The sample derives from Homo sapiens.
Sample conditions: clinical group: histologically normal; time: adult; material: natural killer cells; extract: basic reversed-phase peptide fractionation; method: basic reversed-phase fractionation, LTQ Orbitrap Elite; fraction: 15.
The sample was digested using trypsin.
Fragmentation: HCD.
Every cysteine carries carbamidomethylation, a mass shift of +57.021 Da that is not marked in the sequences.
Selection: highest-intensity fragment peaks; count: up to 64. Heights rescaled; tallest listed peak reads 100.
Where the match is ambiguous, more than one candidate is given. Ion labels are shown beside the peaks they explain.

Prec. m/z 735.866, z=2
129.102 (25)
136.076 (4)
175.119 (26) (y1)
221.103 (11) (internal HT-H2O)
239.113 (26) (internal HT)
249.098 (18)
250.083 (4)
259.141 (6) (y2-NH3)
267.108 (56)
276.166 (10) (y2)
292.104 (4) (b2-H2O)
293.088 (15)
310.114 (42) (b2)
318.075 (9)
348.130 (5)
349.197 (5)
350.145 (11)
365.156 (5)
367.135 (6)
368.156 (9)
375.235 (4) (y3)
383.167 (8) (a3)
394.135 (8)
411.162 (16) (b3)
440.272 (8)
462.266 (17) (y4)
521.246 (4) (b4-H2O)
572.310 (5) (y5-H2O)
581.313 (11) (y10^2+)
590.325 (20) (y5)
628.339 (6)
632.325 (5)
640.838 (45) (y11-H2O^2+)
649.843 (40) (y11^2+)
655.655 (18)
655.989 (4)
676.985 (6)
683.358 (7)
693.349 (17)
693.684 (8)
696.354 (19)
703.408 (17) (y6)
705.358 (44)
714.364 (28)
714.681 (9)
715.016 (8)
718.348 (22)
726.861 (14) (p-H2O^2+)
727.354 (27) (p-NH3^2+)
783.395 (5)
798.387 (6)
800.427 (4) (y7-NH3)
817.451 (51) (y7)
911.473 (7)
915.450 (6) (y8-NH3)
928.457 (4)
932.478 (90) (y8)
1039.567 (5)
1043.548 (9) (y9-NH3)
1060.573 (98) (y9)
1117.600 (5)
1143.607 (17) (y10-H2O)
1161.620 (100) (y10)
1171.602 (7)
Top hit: [Carbamyl]-EHTKDNLQSVTR (prob. 0.99)
Elemental formula: C59H99N21O23 | Bonds covered: 11 of 11 | From protein: Regulator of G-protein signaling 3 (RGS3, P49796) | Observed mass: 1469.717 Da